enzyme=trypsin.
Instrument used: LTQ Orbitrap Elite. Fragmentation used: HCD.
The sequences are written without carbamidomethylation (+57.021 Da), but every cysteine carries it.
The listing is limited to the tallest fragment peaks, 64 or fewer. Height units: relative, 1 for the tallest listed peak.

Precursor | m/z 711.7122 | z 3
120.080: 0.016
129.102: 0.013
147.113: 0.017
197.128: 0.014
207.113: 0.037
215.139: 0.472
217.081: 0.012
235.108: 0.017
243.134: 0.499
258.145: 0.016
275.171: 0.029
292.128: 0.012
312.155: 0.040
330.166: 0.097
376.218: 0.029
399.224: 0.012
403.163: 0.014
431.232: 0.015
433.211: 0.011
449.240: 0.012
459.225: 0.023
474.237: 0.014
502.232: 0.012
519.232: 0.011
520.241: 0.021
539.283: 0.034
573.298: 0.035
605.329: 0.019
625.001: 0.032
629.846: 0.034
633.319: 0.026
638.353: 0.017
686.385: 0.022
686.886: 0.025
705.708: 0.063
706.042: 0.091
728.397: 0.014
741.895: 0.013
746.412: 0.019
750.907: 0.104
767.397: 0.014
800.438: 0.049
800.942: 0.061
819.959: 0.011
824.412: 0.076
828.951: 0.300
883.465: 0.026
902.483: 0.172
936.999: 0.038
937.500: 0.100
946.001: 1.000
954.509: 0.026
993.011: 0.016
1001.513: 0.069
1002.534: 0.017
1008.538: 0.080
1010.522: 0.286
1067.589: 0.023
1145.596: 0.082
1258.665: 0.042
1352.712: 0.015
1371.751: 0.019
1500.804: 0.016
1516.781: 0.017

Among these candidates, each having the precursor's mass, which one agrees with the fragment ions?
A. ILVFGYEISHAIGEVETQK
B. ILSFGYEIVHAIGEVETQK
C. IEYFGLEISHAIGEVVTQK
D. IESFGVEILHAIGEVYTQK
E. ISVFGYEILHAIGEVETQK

The answer is D, IESFGVEILHAIGEVYTQK.

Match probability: 0.99
Interpreted peaks:
- y17^2+, 946.001
- b2, 243.134
- a2, 215.139
- y15^2+, 828.951
- y18^2+, 1010.522
- y16^2+, 902.483
- y13^2+, 750.907
- y8, 937.500
- b3, 330.166
- precursor-NH3^3+, 706.042
- y10, 1145.596
- y9, 1008.538
- y7, 824.412
- y18-H2O^2+, 1001.513
- precursor-H2O^3+, 705.708
- y14^2+ 13C, 800.942
- y14^2+, 800.438
- y11, 1258.665
- b3-H2O, 312.155
- y17-H2O^2+, 936.999
- int. SF-CO, 207.113
- y10^2+, 573.298
- y11^2+, 629.846
- y4, 539.283
- y3, 376.218
- y2, 275.171
- b6, 633.319
- y12^2+ 13C, 686.886
- b4-H2O, 459.225
- y12^2+, 686.385
- y12, 1371.751
- a6, 605.329
- int. SF, 235.108
- y1, 147.113
- y5, 638.353
- y13, 1500.804
- y2-NH3, 258.145
- Imm-F, 120.080
- y6, 767.397
- y1-H2O, 129.102
- y13-H2O^2+, 741.895
- int. GVEI, 399.224
- int. SFG, 292.128
- int. ES, 217.081
- int. FGVE, 433.211